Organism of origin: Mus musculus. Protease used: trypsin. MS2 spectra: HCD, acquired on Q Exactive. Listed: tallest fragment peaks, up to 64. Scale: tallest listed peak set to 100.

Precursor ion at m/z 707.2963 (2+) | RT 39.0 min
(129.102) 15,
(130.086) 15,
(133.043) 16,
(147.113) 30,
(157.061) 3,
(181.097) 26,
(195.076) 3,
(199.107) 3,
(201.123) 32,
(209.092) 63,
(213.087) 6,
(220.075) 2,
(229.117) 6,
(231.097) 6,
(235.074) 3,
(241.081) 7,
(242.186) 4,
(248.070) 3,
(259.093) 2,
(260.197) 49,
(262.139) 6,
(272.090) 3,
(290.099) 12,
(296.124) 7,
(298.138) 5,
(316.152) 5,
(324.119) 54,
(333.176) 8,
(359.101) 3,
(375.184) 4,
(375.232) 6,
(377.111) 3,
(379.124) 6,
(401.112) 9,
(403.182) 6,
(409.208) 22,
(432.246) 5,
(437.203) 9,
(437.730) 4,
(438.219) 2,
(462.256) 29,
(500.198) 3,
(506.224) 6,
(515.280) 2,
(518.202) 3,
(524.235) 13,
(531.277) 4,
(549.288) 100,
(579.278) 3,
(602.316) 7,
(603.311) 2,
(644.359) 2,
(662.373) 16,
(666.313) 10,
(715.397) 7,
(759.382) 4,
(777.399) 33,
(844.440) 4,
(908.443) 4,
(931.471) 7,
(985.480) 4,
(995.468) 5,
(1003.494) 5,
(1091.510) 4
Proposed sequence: EEC[+57.0215]SELSM[+15.9949]VADK
How sure: high, 99%
Not ruled out: none close
Calculated mass: 1412.5799 Da
Bond coverage: 9 of 11
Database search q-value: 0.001
Specificity: one end was not made by the enzyme
Identified fragments: 129.102 = y1-H2O, 130.086 = y1-NH3, 133.043 = imm C(cam), 147.113 = y1, 231.097 = a2, 241.081 = b2-H2O, 259.093 = b2, 262.139 = y2, 316.152 = y3-NH3, 333.176 = y3, 401.112 = b3-H2O, 432.246 = y4, 515.280 = y5-CH4SO, 579.278 = y5, 602.316 = y6-CH4SO, 666.313 = y6, 715.397 = y7-CH4SO, 844.440 = y8-CH4SO, 908.443 = y8, 931.471 = y9-CH4SO, 995.468 = y9, 1091.510 = y10-CH4SO